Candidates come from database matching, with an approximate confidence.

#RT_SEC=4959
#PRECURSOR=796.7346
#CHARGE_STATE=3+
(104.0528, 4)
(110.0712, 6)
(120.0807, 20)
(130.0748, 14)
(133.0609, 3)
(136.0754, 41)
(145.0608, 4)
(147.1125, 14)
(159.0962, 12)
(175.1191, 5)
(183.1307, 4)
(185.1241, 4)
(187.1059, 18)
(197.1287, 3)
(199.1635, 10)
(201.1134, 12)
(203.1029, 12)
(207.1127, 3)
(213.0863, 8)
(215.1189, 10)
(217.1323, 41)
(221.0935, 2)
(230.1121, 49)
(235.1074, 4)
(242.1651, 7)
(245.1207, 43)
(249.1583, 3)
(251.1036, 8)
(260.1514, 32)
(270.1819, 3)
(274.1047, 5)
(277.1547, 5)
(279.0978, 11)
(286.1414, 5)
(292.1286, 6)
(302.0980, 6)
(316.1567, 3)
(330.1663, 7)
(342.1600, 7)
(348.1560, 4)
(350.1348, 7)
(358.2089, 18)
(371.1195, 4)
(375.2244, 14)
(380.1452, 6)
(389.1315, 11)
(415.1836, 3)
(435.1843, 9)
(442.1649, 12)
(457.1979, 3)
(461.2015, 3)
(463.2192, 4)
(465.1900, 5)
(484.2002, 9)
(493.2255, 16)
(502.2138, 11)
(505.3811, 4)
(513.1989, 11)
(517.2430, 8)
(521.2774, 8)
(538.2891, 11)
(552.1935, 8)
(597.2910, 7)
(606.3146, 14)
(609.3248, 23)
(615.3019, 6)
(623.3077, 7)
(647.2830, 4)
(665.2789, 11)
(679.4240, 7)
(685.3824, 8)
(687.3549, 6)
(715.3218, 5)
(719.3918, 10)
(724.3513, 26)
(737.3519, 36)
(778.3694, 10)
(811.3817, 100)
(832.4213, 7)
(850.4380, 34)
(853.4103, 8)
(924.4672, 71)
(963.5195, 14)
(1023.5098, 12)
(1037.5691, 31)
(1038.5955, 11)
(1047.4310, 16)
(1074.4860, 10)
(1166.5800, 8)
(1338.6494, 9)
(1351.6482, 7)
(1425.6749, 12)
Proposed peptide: MIIYTDIISGDELLSDAYDLK
Confidence in the match: 99%
Mods: none
Explained intensity: 46%
Bonds covered: 14 of 20
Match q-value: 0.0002
Ion assignments:
M immonium	104.0528
Y immonium	136.0754
internal SG	145.0608
y(1)	147.1125
internal AY-28	207.1127
internal AY	235.1074
internal IY-28	249.1583
internal YD-28	251.1036
internal SDA	274.1047
internal IY	277.1547
internal YD	279.0978
internal GDE	302.0980
internal TDI	330.1663
internal DAY	350.1348
y(3)	375.2244
internal YTD	380.1452
internal SGDE	389.1315
internal GDEL	415.1836
internal AYDL	463.2192
internal IYTD	493.2255
b(4)	521.2774
y(4)	538.2891
y(5)	609.3248
y(6)	724.3513
b(6)	737.3519
y(7)	811.3817
b(7)-18	832.4213
b(7)	850.4380
y(8)	924.4672
b(8)	963.5195
y(10)	1166.5800
y(12)	1338.6494
b(12)	1351.6482
y(13)	1425.6749

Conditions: Protein digestion was performed with trypsin.